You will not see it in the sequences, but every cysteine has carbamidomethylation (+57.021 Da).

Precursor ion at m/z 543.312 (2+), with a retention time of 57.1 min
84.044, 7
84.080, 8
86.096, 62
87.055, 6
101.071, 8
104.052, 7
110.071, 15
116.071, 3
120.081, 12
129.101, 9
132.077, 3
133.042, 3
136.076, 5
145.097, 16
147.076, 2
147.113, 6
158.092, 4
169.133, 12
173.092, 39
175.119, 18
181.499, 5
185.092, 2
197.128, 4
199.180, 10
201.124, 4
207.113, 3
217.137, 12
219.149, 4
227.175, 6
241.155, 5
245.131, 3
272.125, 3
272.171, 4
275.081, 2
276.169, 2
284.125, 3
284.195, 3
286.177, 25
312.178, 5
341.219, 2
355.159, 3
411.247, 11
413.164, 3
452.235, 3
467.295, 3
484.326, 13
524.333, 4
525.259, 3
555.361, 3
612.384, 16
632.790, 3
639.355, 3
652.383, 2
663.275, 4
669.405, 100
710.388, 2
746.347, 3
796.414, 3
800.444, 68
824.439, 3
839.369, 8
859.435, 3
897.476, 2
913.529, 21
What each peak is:
mz,ion
175.119,y1 +R
484.326,y4 +PVL
555.361,y5 +A
612.384,y6 +G
669.405,y7 +G
800.444,y8 +M
913.529,y9 +L
173.092,b2 +TA
286.177,b3 +L
158.092,y1-NH3
467.295,y4-NH3
652.383,y7-NH3
145.097,a2
169.133,internal PV-CO
197.128,internal PV
217.137,internal LM-CO
245.131,internal LM
86.096,L/I immonium
104.052,M immonium
Putative IDs:
* TALMGGAPVLR 0.99
Molecular formula: C47H84N14O13S
Calculated mass: 1084.6063 Da
Backbone bonds with an ion: 7 of 10
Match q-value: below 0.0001
Protein's organism: Toxoplasma gondii
Order not fixed by the main ion series: T1-A2, P8-L10

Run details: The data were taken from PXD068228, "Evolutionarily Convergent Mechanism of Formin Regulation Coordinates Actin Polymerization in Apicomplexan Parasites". Species sampled: Toxoplasma gondii ME49. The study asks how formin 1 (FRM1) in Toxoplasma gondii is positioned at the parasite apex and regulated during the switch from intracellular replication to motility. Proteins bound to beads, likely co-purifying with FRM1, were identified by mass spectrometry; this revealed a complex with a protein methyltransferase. The enzyme used for digestion was trypsin. Measurements were performed with Orbitrap Eclipse as the instrument.